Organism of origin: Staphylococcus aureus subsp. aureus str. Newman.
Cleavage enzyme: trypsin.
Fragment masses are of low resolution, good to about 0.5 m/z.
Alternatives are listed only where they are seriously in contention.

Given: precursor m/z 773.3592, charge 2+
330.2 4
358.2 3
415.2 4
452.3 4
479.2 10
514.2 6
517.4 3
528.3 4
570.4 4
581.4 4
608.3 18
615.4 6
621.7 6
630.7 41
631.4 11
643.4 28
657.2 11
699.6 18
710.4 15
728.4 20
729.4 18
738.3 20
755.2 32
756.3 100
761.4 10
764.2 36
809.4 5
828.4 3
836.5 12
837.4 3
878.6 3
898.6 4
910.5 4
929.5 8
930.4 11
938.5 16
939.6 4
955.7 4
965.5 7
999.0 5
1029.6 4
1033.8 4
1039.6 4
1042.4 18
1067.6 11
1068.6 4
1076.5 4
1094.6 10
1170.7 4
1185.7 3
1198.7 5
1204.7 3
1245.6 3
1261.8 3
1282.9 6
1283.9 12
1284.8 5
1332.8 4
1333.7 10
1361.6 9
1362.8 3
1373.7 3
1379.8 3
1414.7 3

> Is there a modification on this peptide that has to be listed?
Yes, it is modified: a heavy SILAC label on R4 and a heavy SILAC label on R12.

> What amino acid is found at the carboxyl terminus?
It is arginine (R).

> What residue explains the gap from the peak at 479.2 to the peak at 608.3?
For a gap of 129.1, the match is glutamate (E), with residue mass 129.0.

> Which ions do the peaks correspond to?
  479.2 y3
  608.3 y4
  836.5 y6
  965.5 y7
  1094.6 y8
  630.7 y9++
  452.3 b4
  581.4 b5
  710.4 b6
  809.4 b7
  938.5 b8
  1067.6 b9
  1198.7 b10
  1361.6 b11
  330.2 y2-H2O
  1076.5 y8-H2O
  1414.7 y11-H2O
  910.5 a8
  1039.6 a9
  1170.7 a10
  764.2 precursor-H2O++
  837.4 y6 isotope
  939.6 b8 isotope
  1068.6 b9 isotope
  1362.8 b11 isotope

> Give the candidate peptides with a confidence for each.
IGDR(+10)EEVEEMYR(+10), almost certain

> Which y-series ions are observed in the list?
y3, y4, y6, y7, y8 and y9.

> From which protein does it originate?
Uncharacterized protein (NWMN_1354, A0A0H3KCS1), residues 309 to 320.

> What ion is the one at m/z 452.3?
Peak at m/z 452.3, assigned b4: the first 4 residues (IGDR), charge 1+.

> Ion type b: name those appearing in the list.
b4, b5, b6, b7, b8, b9, b10 and b11.